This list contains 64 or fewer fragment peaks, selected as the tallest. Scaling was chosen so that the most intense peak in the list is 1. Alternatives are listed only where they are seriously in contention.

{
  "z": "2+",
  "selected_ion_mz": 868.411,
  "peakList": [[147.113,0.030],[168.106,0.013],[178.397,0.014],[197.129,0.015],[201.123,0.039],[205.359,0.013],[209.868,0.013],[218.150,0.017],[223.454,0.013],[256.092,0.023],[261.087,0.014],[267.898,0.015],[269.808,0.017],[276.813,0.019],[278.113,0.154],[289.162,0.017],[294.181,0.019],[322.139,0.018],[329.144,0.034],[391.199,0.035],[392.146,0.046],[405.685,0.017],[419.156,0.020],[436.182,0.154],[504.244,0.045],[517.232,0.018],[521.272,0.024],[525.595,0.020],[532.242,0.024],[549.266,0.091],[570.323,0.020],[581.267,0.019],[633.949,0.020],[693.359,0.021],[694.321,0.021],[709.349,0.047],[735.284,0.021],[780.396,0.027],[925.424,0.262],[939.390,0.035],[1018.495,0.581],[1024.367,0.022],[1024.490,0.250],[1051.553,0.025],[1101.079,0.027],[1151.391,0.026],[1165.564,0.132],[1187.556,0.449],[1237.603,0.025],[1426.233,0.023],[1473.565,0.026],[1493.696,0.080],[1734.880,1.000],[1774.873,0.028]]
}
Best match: SAYNIYVSESFQEAK
Posterior probability: 99%
Mods: none; Share of listed intensity explained: 36%; Bonds covered: 8 of 14; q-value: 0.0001; Protein: Transcription factor A, mitochondrial (Tfam, P40630); Neutral mass: 1734.807 Da; Order not fixed by the main ion series: S1-Y3, S8-E9, S10-E13
Peak annotations:
147.113: y1
201.123: y2-NH3
218.150: y2
322.139: b3
329.144: internal-QEA
391.199: internal-YNI
419.156: b4-NH3
436.182: b4
521.272: a5
532.242: b5-NH3
549.266: b5
694.321: b6-H2O
709.349: y6
925.424: y8
1024.490: y9
1187.556: y10

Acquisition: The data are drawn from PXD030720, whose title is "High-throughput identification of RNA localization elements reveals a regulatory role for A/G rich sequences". Species sampled: Mus musculus. Conditions of this sample: material: RNA pull-down eluate from differentiated neuronal cell lysate; extract: desthiobiotinylated RNA affinity purification. The sample was digested using trypsin. Source instrument: Q Exactive HF. Charge deconvolution was applied to those fragments whose charge was readable.